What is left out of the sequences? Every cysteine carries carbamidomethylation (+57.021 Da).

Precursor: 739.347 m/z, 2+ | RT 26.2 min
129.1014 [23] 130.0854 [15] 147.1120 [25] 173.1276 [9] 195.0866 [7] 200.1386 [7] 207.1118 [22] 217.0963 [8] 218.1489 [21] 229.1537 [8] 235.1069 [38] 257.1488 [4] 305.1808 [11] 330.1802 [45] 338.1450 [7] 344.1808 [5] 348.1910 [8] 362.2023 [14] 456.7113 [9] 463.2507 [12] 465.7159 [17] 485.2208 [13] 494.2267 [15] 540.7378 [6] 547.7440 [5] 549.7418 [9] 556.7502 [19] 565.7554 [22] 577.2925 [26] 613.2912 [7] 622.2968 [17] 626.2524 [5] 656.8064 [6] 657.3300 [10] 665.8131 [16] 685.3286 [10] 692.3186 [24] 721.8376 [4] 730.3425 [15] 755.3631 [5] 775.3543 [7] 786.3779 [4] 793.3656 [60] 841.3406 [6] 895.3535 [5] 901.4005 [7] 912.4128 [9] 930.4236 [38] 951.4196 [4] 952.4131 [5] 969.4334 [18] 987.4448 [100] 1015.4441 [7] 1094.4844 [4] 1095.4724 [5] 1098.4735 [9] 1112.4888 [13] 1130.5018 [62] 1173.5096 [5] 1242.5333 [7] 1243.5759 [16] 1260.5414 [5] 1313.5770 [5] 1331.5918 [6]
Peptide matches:
  FSIE[Methyl]GHTDNTGSAK (0.90)
Calculated monoisotopic mass: 1476.6845 Da; Bonds covered: 13 of 13; Precursor neutral mass: 1476.679 Da
Annotation: 147.1120 -> y1, 218.1489 -> y2, 305.1808 -> y3, 362.2023 -> y4, 463.2507 -> y5, 577.2925 -> y6, 692.3186 -> y7, 793.3656 -> y8, 930.4236 -> y9, 465.7159 -> y9^2+, 987.4448 -> y10, 494.2267 -> y10^2+, 1130.5018 -> y11, 565.7554 -> y11^2+, 1243.5759 -> y12, 622.2968 -> y12^2+, 665.8131 -> y13^2+, 235.1069 -> b2, 348.1910 -> b3, 685.3286 -> b6, 786.3779 -> b7, 901.4005 -> b8, 1015.4441 -> b9, 1173.5096 -> b11, 1260.5414 -> b12, 1331.5918 -> b13, 129.1014 -> y1-H2O, 130.0854 -> y1-NH3, 200.1386 -> y2-H2O, 775.3543 -> y8-H2O, 912.4128 -> y9-H2O, 456.7113 -> y9-H2O^2+, 969.4334 -> y10-H2O, 485.2208 -> y10-H2O^2+, 1112.4888 -> y11-H2O, 556.7502 -> y11-H2O^2+, 613.2912 -> y12-H2O^2+, 656.8064 -> y13-H2O^2+, 217.0963 -> b2-H2O, 330.1802 -> b3-H2O, 1098.4735 -> b10-H2O, 549.7418 -> b10-H2O^2+, 1242.5333 -> b12-H2O, 1313.5770 -> b13-H2O, 207.1118 -> a2, 657.3300 -> a6, 730.3425 -> precursor-H2O^2+, 195.0866 -> internal-GH, 229.1537 -> internal-IE[Methyl]-CO, 257.1488 -> internal-IE[Methyl], 338.1450 -> internal-E[Methyl]GH, 344.1808 -> internal-SIE[Methyl]

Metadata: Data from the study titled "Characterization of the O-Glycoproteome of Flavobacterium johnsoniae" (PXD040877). The specimen is from Flavobacterium johnsoniae UW101. Conditions of this sample: strain: UW101; extract: SDS-PAGE gel bands, trypsin digest. Protease for the digest: trypsin. For these measurements the instrument was Orbitrap Fusion Lumos.